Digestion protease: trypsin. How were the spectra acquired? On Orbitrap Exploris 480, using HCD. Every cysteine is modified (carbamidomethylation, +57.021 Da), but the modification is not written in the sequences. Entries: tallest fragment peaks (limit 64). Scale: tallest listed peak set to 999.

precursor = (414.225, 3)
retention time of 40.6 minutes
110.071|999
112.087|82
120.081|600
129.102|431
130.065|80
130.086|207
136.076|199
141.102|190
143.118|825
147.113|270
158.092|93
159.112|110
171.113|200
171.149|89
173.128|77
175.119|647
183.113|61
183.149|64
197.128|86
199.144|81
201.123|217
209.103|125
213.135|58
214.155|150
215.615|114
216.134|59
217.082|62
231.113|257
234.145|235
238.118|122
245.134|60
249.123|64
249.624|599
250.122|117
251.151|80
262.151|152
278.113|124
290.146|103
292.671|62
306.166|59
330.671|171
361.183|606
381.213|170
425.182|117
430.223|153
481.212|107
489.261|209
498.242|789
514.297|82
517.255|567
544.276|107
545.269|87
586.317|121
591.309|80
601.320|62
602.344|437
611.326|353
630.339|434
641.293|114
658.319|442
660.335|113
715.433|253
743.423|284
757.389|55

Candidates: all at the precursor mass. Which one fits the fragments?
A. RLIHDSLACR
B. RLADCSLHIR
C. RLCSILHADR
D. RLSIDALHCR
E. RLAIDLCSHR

Option: C; peptide: RLCSILHADR.

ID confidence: firm, 99%
Marked peaks: 110.071 immonium H, 498.242 y4, 175.119 y1, 361.183 y3, 249.624 y4++, 517.255 b4, 602.344 a5, 630.339 b5, 611.326 y5, 743.423 b6, 715.433 a6, 201.123 internal-SI, 489.261 a4, 430.223 b3, 209.103 internal-HA, 215.615 b3++, 481.212 y4-NH3, 290.146 y2, 158.092 y1-NH3, 112.087 immonium R-NH3, 251.151 internal-LH, 173.128 internal-SI-CO, 183.113 internal-SI-H2O, 306.166 y5++